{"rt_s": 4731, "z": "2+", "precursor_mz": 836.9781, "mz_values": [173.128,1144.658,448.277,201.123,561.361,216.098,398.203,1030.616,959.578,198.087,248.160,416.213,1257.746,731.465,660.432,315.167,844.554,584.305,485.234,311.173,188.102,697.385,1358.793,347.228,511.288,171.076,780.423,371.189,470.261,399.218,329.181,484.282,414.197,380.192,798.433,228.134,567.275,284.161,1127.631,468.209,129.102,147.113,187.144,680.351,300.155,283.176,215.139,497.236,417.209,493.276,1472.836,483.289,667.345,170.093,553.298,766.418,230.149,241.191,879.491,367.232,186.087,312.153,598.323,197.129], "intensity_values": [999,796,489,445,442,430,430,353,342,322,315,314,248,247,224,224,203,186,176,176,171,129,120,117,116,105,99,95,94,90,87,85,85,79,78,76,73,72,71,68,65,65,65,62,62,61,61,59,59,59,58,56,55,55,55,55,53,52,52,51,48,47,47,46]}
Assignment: SINTLNADLAVITVTK
Conf.: firm
Lower-ranked matches: none close
PTMs: none; Chemical formula: C73H129N19O25; Monoisotopic mass: 1671.9407 Da; Error: +0.6 ppm; Bonds covered: 14 of 15; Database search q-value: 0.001; Measured neutral mass: 1671.942 Da; Residues whose order the peaks leave open: S1-I2
Matched peaks:
147.113	y1
248.160	y2
347.228	y3
448.277	y4
561.361	y5
660.432	y6
731.465	y7
844.554	y8
959.578	y9
1030.616	y10
1144.658	y11
1257.746	y12
1358.793	y13
1472.836	y14
201.123	b2
315.167	b3
416.213	b4
129.102	y1-H2O
230.149	y2-H2O
1127.631	y11-NH3
398.203	b4-H2O
511.288	b5-H2O
173.128	a2
186.087	internal NA
187.144	internal TL-CO
188.102	internal NT-CO
197.129	internal TL-H2O
198.087	internal NT-H2O
215.139	internal TL
216.098	internal NT
228.134	internal IN
300.155	internal ADL
311.173	internal INT-H2O
329.181	internal INT
371.189	internal ADLA
399.218	internal DLAV
414.197	internal LNAD
417.209	b4 isotope

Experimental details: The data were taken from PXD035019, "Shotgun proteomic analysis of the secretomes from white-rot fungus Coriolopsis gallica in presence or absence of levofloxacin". The specimen is from Coriolopsis gallica. The sample: strain: CLBE55 (BRFM 3473); material: culture supernatant (secretome); medium: M7 medium with 300 µM CuSO4. Digest: trypsin. Tandem mass spectra were obtained on Q Exactive HF.